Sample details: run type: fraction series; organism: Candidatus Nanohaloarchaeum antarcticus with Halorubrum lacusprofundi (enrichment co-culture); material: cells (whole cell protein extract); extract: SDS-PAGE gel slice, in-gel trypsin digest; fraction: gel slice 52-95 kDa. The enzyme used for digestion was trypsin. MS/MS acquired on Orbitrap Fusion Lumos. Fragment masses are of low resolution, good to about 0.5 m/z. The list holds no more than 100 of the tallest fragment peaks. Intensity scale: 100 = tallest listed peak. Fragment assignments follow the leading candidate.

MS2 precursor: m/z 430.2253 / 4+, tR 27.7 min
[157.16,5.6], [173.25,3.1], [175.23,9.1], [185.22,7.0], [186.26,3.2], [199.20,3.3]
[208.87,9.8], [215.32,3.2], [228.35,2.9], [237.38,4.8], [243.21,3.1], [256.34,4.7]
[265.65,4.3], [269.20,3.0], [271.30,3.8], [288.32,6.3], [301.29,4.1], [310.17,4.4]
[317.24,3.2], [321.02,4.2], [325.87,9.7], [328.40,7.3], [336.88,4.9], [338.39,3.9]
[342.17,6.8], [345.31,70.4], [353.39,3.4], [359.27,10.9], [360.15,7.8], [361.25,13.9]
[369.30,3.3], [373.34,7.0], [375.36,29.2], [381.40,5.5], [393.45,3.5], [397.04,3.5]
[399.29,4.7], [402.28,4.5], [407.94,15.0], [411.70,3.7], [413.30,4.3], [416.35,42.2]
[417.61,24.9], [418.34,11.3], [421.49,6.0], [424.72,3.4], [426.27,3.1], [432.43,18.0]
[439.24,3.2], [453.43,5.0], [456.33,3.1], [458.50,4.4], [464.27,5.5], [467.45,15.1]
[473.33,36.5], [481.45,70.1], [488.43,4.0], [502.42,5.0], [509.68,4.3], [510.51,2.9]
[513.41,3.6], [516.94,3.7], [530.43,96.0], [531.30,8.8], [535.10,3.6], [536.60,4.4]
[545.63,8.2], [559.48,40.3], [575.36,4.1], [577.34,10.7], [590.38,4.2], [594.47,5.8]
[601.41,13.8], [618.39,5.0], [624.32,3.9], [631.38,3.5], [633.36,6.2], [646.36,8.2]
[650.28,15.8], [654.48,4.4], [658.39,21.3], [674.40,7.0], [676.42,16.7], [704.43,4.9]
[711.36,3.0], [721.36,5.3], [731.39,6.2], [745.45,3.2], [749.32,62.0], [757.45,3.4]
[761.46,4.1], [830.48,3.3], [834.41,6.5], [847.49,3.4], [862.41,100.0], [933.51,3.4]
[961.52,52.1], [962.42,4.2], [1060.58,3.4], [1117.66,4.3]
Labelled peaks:
  175.23 y1 +R
  288.32 y2 +L
  345.31 y3 +G
  416.35 y4 +A
  208.87 y4++
  473.33 y5 +G
  530.43 y6 +G
  601.41 y7 +A
  658.39 y8 +G
  757.45 y9 +V
  269.20 b2 +MH
  650.28 b5 +EHD
  325.87 b5++
  749.32 b6 +V
  375.36 b6++
  862.41 b7 +I
  961.52 b8 +V
  481.45 b8++
  1060.58 b9 +V
  1117.66 b10 +G
  559.48 b10++
  157.16 y1-H2O
  399.29 y4-NH3
  456.33 y5-NH3
  731.39 b6-H2O
  531.30 y6 isotope
  962.42 b8 isotope
Peptide call: MHEHDVIVVGAGGAGLR
Certainty: 0.99
Mods: none | Precursor mass error: -0.5 ppm | Explained intensity: 63% | Bonds covered: 13 of 16 | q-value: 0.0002